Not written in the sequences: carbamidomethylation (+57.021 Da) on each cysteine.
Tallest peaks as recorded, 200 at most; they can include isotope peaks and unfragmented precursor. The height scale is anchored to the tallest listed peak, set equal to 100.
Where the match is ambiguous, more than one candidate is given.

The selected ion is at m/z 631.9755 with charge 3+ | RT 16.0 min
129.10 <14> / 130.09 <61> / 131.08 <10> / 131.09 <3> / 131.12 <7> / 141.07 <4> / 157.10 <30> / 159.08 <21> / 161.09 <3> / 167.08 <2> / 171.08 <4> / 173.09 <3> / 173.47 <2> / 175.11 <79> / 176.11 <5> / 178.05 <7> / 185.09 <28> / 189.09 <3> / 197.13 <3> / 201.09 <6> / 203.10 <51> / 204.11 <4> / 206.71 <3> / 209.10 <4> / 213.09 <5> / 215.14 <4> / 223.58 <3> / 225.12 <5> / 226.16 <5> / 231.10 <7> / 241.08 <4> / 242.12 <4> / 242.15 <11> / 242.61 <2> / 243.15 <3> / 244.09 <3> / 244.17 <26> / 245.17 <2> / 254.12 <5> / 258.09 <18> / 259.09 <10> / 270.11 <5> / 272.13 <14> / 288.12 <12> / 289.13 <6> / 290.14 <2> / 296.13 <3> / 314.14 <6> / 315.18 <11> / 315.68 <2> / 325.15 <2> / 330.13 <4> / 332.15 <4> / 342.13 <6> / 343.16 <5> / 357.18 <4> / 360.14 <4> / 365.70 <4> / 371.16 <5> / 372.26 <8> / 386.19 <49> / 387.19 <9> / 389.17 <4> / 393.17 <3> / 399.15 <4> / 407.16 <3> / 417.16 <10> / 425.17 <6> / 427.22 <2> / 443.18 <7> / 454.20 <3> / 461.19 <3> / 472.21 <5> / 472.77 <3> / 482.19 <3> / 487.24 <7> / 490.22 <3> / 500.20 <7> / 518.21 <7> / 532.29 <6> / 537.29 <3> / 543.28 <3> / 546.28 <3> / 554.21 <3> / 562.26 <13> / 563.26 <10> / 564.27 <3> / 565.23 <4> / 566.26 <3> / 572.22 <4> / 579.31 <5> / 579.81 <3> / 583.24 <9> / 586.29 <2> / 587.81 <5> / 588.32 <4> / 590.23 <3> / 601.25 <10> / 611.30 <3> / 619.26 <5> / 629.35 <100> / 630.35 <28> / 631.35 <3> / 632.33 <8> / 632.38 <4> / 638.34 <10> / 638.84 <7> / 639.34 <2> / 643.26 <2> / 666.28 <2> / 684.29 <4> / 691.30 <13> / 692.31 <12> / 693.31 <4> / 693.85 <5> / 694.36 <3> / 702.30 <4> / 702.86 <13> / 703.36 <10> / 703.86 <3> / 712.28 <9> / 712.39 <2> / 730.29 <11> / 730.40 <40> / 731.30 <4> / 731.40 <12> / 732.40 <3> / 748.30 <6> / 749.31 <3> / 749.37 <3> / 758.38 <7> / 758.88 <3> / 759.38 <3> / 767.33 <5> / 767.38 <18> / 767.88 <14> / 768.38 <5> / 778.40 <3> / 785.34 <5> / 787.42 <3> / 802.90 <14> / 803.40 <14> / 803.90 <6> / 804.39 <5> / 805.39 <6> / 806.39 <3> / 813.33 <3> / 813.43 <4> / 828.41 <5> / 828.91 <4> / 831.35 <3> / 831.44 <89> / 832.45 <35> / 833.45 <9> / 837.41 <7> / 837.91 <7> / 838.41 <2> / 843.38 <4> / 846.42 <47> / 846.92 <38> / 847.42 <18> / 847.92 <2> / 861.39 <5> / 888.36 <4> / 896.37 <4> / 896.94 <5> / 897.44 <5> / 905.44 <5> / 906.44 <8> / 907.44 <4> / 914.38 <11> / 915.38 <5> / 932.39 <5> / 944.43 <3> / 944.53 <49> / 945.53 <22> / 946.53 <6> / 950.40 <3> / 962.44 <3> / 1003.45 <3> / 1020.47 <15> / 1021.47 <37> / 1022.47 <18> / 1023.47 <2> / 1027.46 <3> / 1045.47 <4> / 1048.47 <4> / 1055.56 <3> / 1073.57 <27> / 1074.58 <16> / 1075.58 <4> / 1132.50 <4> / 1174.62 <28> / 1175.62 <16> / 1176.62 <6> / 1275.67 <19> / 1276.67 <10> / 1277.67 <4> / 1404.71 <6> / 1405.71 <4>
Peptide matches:
1. TTSAEETTEITTPCKPK	firm, 99%
Modifications: only the fixed ones; Precursor error: +0.5 ppm; Explained intensity: 74%; Cleavages seen: 15 of 16; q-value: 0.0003; Protein match: Exported protein (KsCSTR_20780, Q1Q2W2); Species: Kuenenia stuttgartiensis; Order not fixed by the main ion series: P16-K17
Annotated peaks: 129.10 = y1-H2O, 130.09 = y1-NH3, 131.08 = SA-CO internal, 131.09 = y1-NH3 isotope, 141.07 = SA-H2O internal, 159.08 = SA internal, 161.09 = TS-CO internal, 171.08 = TS-H2O internal, 173.09 = AE-CO internal, 175.11 = a2, 176.11 = a2 isotope, 185.09 = b2-H2O, 189.09 = TS internal, 197.13 = IT-H2O internal, 201.09 = AE internal, 203.10 = b2, 204.11 = b2 isotope, 213.09 = ET-H2O internal, 215.14 = IT internal, 226.16 = y2-H2O, 231.10 = ET internal, 241.08 = EE-H2O internal, 244.17 = y2, 245.17 = y2 isotope, 258.09 = PC internal, 259.09 = EE internal, 270.11 = SAE-H2O internal, 272.13 = b3-H2O, 288.12 = SAE internal, 289.13 = CK internal, 290.14 = CK internal isotope, 314.14 = ETT-H2O internal, 315.18 = y5²⁺, 315.68 = y5²⁺ isotope, 330.13 = AEE internal, 332.15 = ETT internal, 342.13 = EET-H2O internal, 343.16 = b4-H2O, 360.14 = EET internal, 365.70 = y6²⁺, 372.26 = y3, 386.19 = PCK internal, 387.19 = PCK internal isotope, 389.17 = TSAE internal, 417.16 = SAEE internal, 461.19 = EETT internal, 472.21 = b5-H2O, 472.77 = y8²⁺, 487.24 = TPCK internal, 490.22 = b5, 532.29 = y4, 537.29 = y9²⁺, 587.81 = y10²⁺, 588.32 = y10²⁺ isotope, 601.25 = b6-H2O, 619.26 = b6, 629.35 = y5, 630.35 = y5 isotope, 631.35 = y5 2nd isotope, 638.34 = y11²⁺, 638.84 = y11²⁺ isotope, 639.34 = y11²⁺ 2nd isotope, 693.85 = y12-H2O²⁺, 694.36 = y12-H2O²⁺ isotope, 702.30 = b7-H2O, 702.86 = y12²⁺, 703.36 = y12²⁺ isotope, 703.86 = y12²⁺ 2nd isotope, 712.39 = y6-H2O, 730.40 = y6, 731.40 = y6 isotope, 732.40 = y6 2nd isotope, 758.38 = y13-H2O²⁺, 758.88 = y13-H2O²⁺ isotope, 759.38 = y13-H2O²⁺ 2nd isotope, 767.38 = y13²⁺, 767.88 = y13²⁺ isotope, 768.38 = y13²⁺ 2nd isotope, 802.90 = y14²⁺, 803.40 = y14²⁺ isotope, 803.90 = y14²⁺ 2nd isotope, 813.43 = y7-H2O, 831.44 = y7, 832.45 = y7 isotope, 833.45 = y7 2nd isotope, 837.41 = y15-H2O²⁺, 837.91 = y15-H2O²⁺ isotope, 838.41 = y15-H2O²⁺ 2nd isotope, 846.42 = y15²⁺, 846.92 = y15²⁺ isotope, 847.42 = y15²⁺ 2nd isotope, 847.92 = y15²⁺ 3rd isotope, 896.94 = y16²⁺, 897.44 = y16²⁺ isotope, 932.39 = b9-H2O, 944.53 = y8, 945.53 = y8 isotope, 946.53 = y8 2nd isotope, 950.40 = b9, 1045.47 = b10-H2O, 1055.56 = y9-H2O, 1073.57 = y9, 1074.58 = y9 isotope, 1075.58 = y9 2nd isotope, 1174.62 = y10, 1175.62 = y10 isotope, 1176.62 = y10 2nd isotope, 1275.67 = y11, 1276.67 = y11 isotope, 1277.67 = y11 2nd isotope, 1404.71 = y12, 1405.71 = y12 isotope

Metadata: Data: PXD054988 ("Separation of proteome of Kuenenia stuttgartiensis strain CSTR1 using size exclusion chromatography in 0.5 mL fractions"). Origin (species): Candidatus Kuenenia stuttgartensis. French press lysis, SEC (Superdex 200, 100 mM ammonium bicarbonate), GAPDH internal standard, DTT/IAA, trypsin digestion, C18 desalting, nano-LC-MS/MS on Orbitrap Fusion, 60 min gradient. Sample conditions: run type: fraction series; strain: CSTR1; material: cell extract; extract: size exclusion fraction F3 (0.5 mL); fraction: F3. Peptides were produced with trypsin as the protease. Instrument: Orbitrap Fusion; fragmentation: HCD.